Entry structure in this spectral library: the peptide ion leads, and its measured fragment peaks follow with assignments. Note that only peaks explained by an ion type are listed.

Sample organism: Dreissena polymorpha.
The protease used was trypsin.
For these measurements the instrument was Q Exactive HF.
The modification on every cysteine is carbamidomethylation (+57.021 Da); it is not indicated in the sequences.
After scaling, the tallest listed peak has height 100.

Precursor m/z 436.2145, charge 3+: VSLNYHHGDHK
110.07   100% imm. H
173.13   92% internal-SL-CO
284.17   55% y2+
159.11   51% a2+
129.10   44% y1-H2O+
266.16   39% y2-H2O+
593.28   38% y5+
310.11   33% internal-HGD
447.17   32% internal-HHGD
201.12   27% internal-SL
456.22   26% y4+
187.11   26% b2+
147.11   25% y1+
730.34   25% y6+
130.09   25% y1-NH3+
575.27   22% y5-H2O+
315.17   22% internal-SLN
1007.44   18% y8+
604.29   18% y10++
228.13   18% internal-LN
438.20   15% y4-H2O+
893.41   14% y7+
504.22   12% y8++
275.12   12% internal-HH
136.08   10% imm. Y
183.11   10% internal-SL-H2O
712.32   10% y6-H2O+
301.13   10% internal-YH
595.78   9% y10-NH3++
989.43   6% y8-H2O+
495.71   5% y8-NH3++
495.22   5% y8-H2O++
595.28   5% y10-H2O++
356.67   5% y6-H2O++
101.11   4% imm. K
273.13   4% internal-YH-CO
551.77   4% y9-H2O++
560.77   4% y9++
Confidence: confident

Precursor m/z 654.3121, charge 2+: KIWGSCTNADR
1066.44   100% y9+
880.36   52% y8+
175.12   29% y1+
1179.53   19% y10+
823.34   14% y7+
159.09   13% imm. W
224.18   8% b2-H2O+
242.19   8% b2+
101.11   5% a1+
576.27   4% y5+
736.30   3% y6+
225.16   3% b2-NH3+
214.19   3% a2+
533.72   3% y9++
525.21   3% y9-NH3++
428.26   2% b3+
400.27   2% a3+
Confidence: confident